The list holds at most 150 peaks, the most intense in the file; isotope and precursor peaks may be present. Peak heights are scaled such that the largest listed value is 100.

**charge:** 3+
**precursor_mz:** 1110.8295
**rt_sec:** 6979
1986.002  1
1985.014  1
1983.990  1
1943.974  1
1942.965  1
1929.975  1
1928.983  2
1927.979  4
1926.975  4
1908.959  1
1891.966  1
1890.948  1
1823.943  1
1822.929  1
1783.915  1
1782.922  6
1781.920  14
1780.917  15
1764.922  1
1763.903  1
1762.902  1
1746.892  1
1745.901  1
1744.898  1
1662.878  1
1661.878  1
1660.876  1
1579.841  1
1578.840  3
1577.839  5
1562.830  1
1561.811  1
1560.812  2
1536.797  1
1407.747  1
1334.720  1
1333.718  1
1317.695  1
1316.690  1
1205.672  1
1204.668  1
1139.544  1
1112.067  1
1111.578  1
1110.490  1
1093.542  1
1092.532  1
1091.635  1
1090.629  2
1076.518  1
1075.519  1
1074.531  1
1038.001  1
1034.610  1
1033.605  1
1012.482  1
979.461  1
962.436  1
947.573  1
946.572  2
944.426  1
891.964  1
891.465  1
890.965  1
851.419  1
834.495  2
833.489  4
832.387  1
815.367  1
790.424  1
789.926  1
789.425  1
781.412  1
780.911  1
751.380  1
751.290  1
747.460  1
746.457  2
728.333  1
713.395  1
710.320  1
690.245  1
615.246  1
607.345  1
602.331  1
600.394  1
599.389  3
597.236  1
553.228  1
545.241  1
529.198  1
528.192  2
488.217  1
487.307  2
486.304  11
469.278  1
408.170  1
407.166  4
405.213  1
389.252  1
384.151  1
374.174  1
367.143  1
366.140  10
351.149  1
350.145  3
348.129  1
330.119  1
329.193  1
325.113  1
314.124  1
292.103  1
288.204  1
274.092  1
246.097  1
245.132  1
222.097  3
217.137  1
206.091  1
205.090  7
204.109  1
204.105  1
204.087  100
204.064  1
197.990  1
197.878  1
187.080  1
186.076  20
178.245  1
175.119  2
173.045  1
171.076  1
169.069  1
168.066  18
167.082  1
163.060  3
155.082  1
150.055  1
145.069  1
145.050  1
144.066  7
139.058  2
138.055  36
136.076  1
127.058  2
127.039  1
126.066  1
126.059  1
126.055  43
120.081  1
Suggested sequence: MIENGSLSFLPTLR plus an N-glycan near 1753 Da; its composition is open [fairly high]
Neutral mass: 3329.467 Da
Fragment annotation: HexNAc (204.087) | HexNAc fragment (138.055) | HexNAc-H2O (186.076) | HexNAc-2H2O (168.066) | Y1 (1780.917) | Y1 isotope (1781.920) | y4 (486.304) | HexHexNAc (366.140) | HexNAc isotope (205.090) | HexNAc fragment (144.066) | Y1 2nd isotope (1782.922) | Y0 (1577.839) | y7 (833.489) | Y1+Fuc (1926.975) | Y1+Fuc isotope (1927.979) | y5 (599.389) | Y0 isotope (1578.840) | Y1+Fuc 2nd isotope (1928.983) | y4 isotope (487.307) | HexNAc fragment isotope (139.058) | Hex2HexNAc (528.192) | y6 (746.457) | y10 (1090.629) | y8 (946.572) | y1 (175.119) | y7 isotope (834.495) | a2 (217.137) | HexNAc-2H2O isotope (169.069) | Y0 2nd isotope (1579.841) | HexNAc-H2O isotope (187.080) | HexHexNAc isotope (367.143) | Y1 3rd isotope (1783.915) | y8 isotope (947.573) | y6 isotope (747.460) | y5 isotope (600.394) | y10 isotope (1091.635) | HexNAc 2nd isotope (206.091) | Y1+Fuc 3rd isotope (1929.975) | Hex2HexNAc isotope (529.198) | HexNAc fragment isotope (145.069)

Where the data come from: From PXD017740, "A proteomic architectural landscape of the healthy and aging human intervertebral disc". Origin (species): Homo sapiens. Recorded for this sample: material: intervertebral disc; extract: 4M guanidine hydrochloride extract, tryptic peptides; fraction: high pH reversed-phase fraction 2. The proteins had been digested by trypsin. The peptide ions were fragmented by HCD; the mass spectrometer was Orbitrap Fusion Lumos.